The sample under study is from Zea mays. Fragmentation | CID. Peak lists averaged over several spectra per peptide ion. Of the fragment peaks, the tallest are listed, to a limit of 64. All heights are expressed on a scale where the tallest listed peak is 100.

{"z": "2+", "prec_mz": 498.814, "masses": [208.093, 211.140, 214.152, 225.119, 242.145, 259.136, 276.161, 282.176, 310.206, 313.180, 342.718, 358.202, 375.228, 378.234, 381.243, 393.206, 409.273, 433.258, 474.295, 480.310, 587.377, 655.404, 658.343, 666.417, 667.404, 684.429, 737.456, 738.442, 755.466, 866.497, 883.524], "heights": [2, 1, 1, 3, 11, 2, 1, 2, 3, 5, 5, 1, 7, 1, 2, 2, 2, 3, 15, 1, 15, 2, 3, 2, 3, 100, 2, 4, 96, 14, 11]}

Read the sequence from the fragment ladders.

The neutral mass is 995.613 Da for the 2+ precursor at m/z 498.814.

y series, read from the C-terminus, starting from water plus a proton (19.018):
y2 276.161: +257.143 = a gap (could be E + K, or R + T, in either order)
y3 375.228: +99.067 = V
y4 474.295: +99.067 = V
y5 587.377: +113.082 = L/I
y6 684.429: +97.052 = P
y7 755.466: +71.037 = A
y8 883.524: +128.058 = Q
From: last y ion; to: whole peptide (MH+); difference: 113.10 = L/I

b ions read from the N-terminal end; the starting point is a proton (1.007):
b2 242.145: +241.138 = a gap (could be L/I + Q, in either order)
b3 313.180: +71.035 = A

So far the sequence reads LQAPLVV[257.143 Da], with masses in place of the unread parts. L stands for leucine or isoleucine, which have the same mass.

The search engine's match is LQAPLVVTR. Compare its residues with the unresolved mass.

257.143: TR, 257.149 by calculation
The whole peptide comes to 995.613 Da, against 995.613 measured.

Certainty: 0.99
Peak identities:
684.429,y6
755.466,y7
587.377,y5
474.295,y4
866.497,y8-17
242.145,b2
883.524,y8
375.228,y3
342.718,y6^2+
313.180,b3
738.442,y7-17
667.404,y6-17
433.258,y8-18^2+
310.206,internal-PLV
225.119,b2-17
381.243,internal-APLV
282.176,internal-APL
737.456,y7-18
409.273,internal-PLVV
259.136,y2-17
393.206,b4-17
666.417,y6-18
276.161,y2
211.140,internal-PL
378.234,y7^2+
214.152,a2
358.202,y3-17